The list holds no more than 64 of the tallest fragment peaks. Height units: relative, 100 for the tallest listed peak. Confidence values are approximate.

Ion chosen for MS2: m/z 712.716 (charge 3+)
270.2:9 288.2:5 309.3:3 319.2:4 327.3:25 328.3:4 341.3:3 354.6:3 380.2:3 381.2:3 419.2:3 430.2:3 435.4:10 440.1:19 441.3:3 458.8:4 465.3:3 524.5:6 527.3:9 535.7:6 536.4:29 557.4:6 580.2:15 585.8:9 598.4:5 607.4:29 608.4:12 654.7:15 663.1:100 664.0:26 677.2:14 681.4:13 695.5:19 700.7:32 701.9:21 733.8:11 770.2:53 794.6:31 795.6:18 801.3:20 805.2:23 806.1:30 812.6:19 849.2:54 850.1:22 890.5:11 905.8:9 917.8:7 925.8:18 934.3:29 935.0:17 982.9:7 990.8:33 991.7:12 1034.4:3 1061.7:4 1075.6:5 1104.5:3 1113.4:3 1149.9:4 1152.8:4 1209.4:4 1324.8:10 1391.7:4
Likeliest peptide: (carb)-LIGLSATLPNYEDVATFLR (confidence 85%)
PTMs: carbamylation on the N-terminus; Molecular formula: C97H154N24O30
Labelled peaks: y2 +LR at 288.2; y3 +F at 435.4; y4 +T at 536.4; y5 +A at 607.4; y9++ at 557.4; y11 +PN at 1324.8; y11++ at 663.1; y13++ +TL at 770.2; y15++ +SA at 849.2; y16++ +L at 905.8; y17++ +G at 934.3; y18++ +I at 990.8; b2 +(carb)-LI at 270.2; b3 +G at 327.3; b5 +LS at 527.3; b6 +A at 598.4; b8 +TL at 812.6; b15++ at 801.3; b3-H2O at 309.3; b8-H2O at 794.6; y5 M+1 at 608.4; b8-H2O M+1 at 795.6

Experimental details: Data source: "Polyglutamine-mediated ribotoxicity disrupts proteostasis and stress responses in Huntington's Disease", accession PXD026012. The study covers Homo sapiens and Mus musculus. Sample conditions: method: CID, ion trap MS/MS peak list (MaxQuant). Proteins were subjected to digestion with trypsin. MS2 resolution: low (0.5 m/z tolerance).